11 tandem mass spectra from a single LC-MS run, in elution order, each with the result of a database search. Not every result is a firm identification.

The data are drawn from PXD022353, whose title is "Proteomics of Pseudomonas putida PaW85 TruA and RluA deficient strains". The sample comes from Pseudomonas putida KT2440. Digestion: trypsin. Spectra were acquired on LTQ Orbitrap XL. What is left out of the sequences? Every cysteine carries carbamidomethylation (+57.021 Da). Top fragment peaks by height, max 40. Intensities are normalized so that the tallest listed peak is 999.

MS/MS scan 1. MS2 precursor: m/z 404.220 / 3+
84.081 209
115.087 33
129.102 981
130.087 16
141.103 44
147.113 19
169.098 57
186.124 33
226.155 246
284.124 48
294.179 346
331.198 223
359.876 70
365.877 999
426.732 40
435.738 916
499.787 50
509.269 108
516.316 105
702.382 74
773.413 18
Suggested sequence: DPKPADAGKPSK
Assignment confidence: 0.99
PTMs: none | Chemical formula: C52H87N15O18 | Theoretical neutral mass: 1209.6354 Da | Matched intensity: 98%
Assignments: 84.081 (imm K-NH3), 129.102 (y1-H2O), 130.087 (y1-NH3), 141.103 (int(PA-CO)), 147.113 (y1), 169.098 (int(PA)), 186.124 (int(GK)), 226.155 (int(PK)), 284.124 (int(PAD)), 294.179 (y6++), 331.198 (y3), 365.877 (y11+++), 426.732 (y9-H2O++), 435.738 (y9++), 499.787 (y10++), 509.269 (b5), 516.316 (y5), 702.382 (y7), 773.413 (y8)

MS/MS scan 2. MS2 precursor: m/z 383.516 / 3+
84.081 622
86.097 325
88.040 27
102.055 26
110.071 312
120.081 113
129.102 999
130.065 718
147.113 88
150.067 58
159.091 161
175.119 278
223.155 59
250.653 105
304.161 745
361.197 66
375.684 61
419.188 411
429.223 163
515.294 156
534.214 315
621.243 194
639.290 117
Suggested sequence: VKGGWSDDER
Assignment confidence: 0.99
PTMs: none | Chemical formula: C48H73N15O18 | Theoretical neutral mass: 1147.5258 Da | Matched intensity: 48%
Assignments: 84.081 (imm K-NH3), 88.040 (imm D), 102.055 (imm E), 159.091 (imm W), 175.119 (y1), 304.161 (y2), 419.188 (y3), 429.223 (int(KGGW)), 534.214 (y4), 621.243 (y5)

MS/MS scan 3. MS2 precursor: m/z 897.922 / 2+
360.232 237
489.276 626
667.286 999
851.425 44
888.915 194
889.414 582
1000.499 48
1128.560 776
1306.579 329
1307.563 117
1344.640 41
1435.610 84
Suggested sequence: MYRTDGAPAEVDEKGR
Assignment confidence: 0.90
PTMs: none | Chemical formula: C74H119N23O27S | Theoretical neutral mass: 1793.8366 Da | Matched intensity: 96%
Assignments: 360.232 (y3), 489.276 (y4), 667.286 (b5), 888.915 (precursor-H2O++), 889.414 (precursor-NH3++), 1000.499 (y9), 1128.560 (y11), 1306.579 (b12), 1344.640 (y13), 1435.610 (b13)

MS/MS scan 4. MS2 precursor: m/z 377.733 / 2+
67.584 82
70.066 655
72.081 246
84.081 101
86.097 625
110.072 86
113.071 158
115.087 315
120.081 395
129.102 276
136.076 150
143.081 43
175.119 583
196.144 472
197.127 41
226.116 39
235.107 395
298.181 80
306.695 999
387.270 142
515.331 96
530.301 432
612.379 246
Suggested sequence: AAPQVLR
Assignment confidence: 0.95
PTMs: none | Chemical formula: C33H59N11O9 | Theoretical neutral mass: 753.4497 Da | Matched intensity: 61%
Assignments: 70.066 (imm P), 72.081 (imm V), 86.097 (imm L/I), 115.087 (a2), 143.081 (b2), 175.119 (y1), 226.116 (int(PQ)), 298.181 (y5-NH3++), 306.695 (y5++), 387.270 (y3), 515.331 (y4), 612.379 (y5)

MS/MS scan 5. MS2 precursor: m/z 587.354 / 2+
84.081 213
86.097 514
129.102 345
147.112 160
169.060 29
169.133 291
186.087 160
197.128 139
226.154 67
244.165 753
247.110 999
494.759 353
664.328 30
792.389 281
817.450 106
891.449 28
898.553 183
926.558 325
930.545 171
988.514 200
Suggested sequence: KGVNLAYAIPK
Assignment confidence: 0.90
PTMs: none | Chemical formula: C55H92N14O14 | Theoretical neutral mass: 1172.6917 Da | Matched intensity: 44%
Assignments: 84.081 (imm K-NH3), 86.097 (imm L/I), 129.102 (y1-H2O), 147.112 (y1), 226.154 (y2-H2O), 244.165 (y2), 817.450 (b8), 930.545 (b9)

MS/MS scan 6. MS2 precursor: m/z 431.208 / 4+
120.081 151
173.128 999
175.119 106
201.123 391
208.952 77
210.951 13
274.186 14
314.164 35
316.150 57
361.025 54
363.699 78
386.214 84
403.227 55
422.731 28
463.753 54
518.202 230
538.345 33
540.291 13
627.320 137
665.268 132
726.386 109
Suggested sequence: MRDDFMSIVSHEVR
Assignment confidence: 0.99
PTMs: none | Chemical formula: C72H116N22O23S2 | Theoretical neutral mass: 1720.8025 Da | Matched intensity: 39%
Assignments: 120.081 (imm F), 175.119 (y1), 274.186 (y2), 314.164 (y5++), 363.699 (y6++), 403.227 (y3), 463.753 (y8++), 518.202 (b4), 540.291 (y4), 627.320 (y5), 665.268 (b5), 726.386 (y6)

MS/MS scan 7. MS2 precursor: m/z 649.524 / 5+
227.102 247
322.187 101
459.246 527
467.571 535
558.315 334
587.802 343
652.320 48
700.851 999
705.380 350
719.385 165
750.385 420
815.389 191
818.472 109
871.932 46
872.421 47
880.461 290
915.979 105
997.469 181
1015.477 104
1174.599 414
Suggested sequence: GTVKWFNDEKGYGFITPESGPDLFVHFR
Assignment confidence: 0.90
PTMs: none | Chemical formula: C153H215N37O42 | Theoretical neutral mass: 3242.5825 Da | Matched intensity: 79%
Assignments: 227.102 (int(PE)), 322.187 (y2), 459.246 (y3), 467.571 (y12+++), 558.315 (y4), 587.802 (y10++), 652.320 (y11++), 700.851 (y12++), 705.380 (y5), 719.385 (b6), 815.389 (b14++), 818.472 (y6), 871.932 (b15++), 1174.599 (y10)

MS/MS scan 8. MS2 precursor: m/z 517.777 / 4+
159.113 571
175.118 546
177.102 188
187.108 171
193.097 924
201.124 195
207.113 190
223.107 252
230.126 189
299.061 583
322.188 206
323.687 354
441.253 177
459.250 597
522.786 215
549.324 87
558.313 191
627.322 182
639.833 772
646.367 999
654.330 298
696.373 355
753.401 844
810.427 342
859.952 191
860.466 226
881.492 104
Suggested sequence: YSVVDLLSFYKVNEHVR
Assignment confidence: 0.99
PTMs: none | Chemical formula: C96H146N24O27 | Theoretical neutral mass: 2067.0789 Da | Matched intensity: 51%
Assignments: 159.113 (int(SV-CO)), 175.118 (y1), 187.108 (int(SV)), 201.124 (int(LS)), 223.107 (a2), 441.253 (y7++), 522.786 (y8++), 639.833 (y10++), 654.330 (y5), 696.373 (y11++), 753.401 (y6), 810.427 (y13++), 859.952 (y14++), 881.492 (y7)

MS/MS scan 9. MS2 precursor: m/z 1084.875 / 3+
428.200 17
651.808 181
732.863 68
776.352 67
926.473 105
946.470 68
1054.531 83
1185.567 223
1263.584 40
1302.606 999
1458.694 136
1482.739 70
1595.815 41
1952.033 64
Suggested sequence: ADAYGHGIGLVMPSIIAQGVPCVAVASNEEAR
Assignment confidence: 0.90
PTMs: only the fixed ones | Chemical formula: C140H226N40O45S2 | Theoretical neutral mass: 3251.6067 Da | Matched intensity: 91%
Assignments: 651.808 (y12++), 732.863 (b15-H2O++), 776.352 (y7), 926.473 (b19++), 1054.531 (b11), 1185.567 (b12), 1302.606 (y12), 1458.694 (y14), 1482.739 (b15), 1595.815 (b16)

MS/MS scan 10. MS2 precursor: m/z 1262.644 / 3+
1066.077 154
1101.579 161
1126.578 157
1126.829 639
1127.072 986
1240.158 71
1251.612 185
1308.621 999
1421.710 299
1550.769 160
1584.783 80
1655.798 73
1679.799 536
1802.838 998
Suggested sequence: LFREIMSSCLALEEPLKIAYLGPEGTFTQAAAMK
Assignment confidence: 0.60
Assignments: 1066.077 (b18++), 1101.579 (b19++), 1251.612 (y12), 1308.621 (b11), 1421.710 (b12), 1550.769 (b13), 1584.783 (y15), 1655.798 (y16), 1679.799 (b14)

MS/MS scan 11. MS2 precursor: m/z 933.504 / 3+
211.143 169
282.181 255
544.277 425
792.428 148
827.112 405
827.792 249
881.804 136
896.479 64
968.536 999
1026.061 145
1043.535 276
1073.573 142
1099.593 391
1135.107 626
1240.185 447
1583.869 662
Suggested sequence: GVYPIAFDPAALPADKVSQAAVDELLK
Assignment confidence: 0.45
Lower-ranked matches: GVYPIAFDPAALPADKVSQAAVDELIK, probability 0.45
Assignments under the best match: 211.143 (int(PI)), 282.181 (int(PIA)), 544.277 (int(PIAFD)), 792.428 (y15++), 968.536 (y19++), 1026.061 (y20++), 1073.573 (y10), 1099.593 (y21++), 1135.107 (y22++), 1240.185 (y24++), 1583.869 (y15)